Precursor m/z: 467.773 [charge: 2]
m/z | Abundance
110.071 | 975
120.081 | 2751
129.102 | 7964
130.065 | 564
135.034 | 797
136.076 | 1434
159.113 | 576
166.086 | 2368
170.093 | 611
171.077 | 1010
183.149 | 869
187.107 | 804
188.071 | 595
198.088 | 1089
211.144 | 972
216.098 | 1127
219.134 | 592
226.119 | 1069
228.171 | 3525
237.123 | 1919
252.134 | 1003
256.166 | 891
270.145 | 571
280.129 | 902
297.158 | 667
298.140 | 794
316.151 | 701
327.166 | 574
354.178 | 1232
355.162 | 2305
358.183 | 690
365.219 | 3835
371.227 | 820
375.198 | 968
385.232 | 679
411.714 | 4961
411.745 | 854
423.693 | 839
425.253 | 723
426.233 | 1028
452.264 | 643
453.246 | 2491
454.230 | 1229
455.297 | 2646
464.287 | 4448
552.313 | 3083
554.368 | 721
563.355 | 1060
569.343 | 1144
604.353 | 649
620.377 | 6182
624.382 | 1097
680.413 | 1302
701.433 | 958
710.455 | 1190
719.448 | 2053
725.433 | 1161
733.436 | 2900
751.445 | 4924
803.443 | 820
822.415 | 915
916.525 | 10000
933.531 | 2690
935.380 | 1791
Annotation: 166.09 y1 | 237.12 y2 | 365.22 y3 | 464.29 y4 | 563.36 y5 | 620.38 y6 | 719.45 y7 | 216.10 b2 | 385.23 b8 2+ | 198.09 b2-H2O | 297.16 b3-H2O | 298.14 b3-NH3 | 354.18 b4-H2O | 355.16 b4-NH3 | 453.25 b5-H2O | 454.23 b5-NH3 | 552.31 b6-H2O | 680.41 b7-H2O | 751.45 b8-H2O | 159.11 SV-CO internal | 187.11 SV internal | 228.17 VK internal | 256.17 VGV internal | 120.08 imm. F
Proposed peptide: QSVGVVKAF, 0.99
Modifications: none; Formula: C43H71N11O12; Calculated monoisotopic mass: 933.5284 Da; Share of listed intensity explained: 46%; Backbone bonds with an ion: 7 of 8; Protein: E3 ubiquitin-protein ligase HERC2 (HERC2, O95714); Organism: Homo sapiens; Measured neutral mass: 933.531 Da; Stretches of unproven order: Q1-S2

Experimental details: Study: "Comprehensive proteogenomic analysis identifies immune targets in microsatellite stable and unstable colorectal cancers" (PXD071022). The sample analysed here came from Homo sapiens. Sample conditions: material: primary tumor tissue (colon); clinical group: colorectal adenocarcinoma; extract: HLA class I peptides (W6/32 immunoprecipitation). Enzyme field: none; sample not digested. The measurements were made on Orbitrap Ascend.